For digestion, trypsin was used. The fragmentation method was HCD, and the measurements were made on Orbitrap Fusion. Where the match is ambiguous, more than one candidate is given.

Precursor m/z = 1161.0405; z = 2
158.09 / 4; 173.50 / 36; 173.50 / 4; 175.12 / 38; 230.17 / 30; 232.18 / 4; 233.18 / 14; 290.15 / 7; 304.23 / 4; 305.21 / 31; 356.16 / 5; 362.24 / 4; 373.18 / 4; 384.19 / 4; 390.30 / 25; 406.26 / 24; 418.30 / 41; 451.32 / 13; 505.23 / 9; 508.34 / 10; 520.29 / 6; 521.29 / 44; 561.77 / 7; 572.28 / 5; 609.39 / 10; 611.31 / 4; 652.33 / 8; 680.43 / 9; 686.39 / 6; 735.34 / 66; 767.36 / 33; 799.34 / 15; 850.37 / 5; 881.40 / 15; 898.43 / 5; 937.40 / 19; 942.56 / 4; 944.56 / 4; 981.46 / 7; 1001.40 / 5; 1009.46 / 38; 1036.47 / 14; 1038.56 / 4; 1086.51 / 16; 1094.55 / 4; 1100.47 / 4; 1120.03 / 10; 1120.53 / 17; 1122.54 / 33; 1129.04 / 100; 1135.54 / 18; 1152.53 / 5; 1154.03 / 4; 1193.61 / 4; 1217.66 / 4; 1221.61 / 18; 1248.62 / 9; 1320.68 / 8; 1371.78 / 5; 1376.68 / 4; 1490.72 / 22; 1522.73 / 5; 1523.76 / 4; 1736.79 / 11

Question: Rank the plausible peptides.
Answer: [TMTpro]-TDMDNQIVVSDYAQM[Oxidation]DR, 99%

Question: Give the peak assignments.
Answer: 175.12 [y1], 290.15 [y2], 799.34 [y6], 1001.40 [y8], 1100.47 [y9], 406.26 [b1], 521.29 [b2], 652.33 [b3], 767.36 [b4], 881.40 [b5], 1009.46 [b6], 1122.54 [b7], 1221.61 [b8], 1320.68 [b9], 1522.73 [b11], 158.09 [y1-17], 373.18 [y3-64], 572.28 [y5-64], 735.34 [y6-64], 850.37 [y7-64], 937.40 [y8-64], 1036.47 [y9-64], 1135.54 [y10-64], 1248.62 [y11-64], 1376.68 [y12-64], 1490.72 [y13-64], 1736.79 [y15-64], 981.46 [a6], 1094.55 [a7], 1193.61 [a8], 1129.04 [prec-64^2+], 1152.53 [prec-17^2+], 305.21 [cleaved tag]

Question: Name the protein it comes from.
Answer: T-complex protein 1 subunit delta (Cct4, Q7TPB1), residues 258 to 274.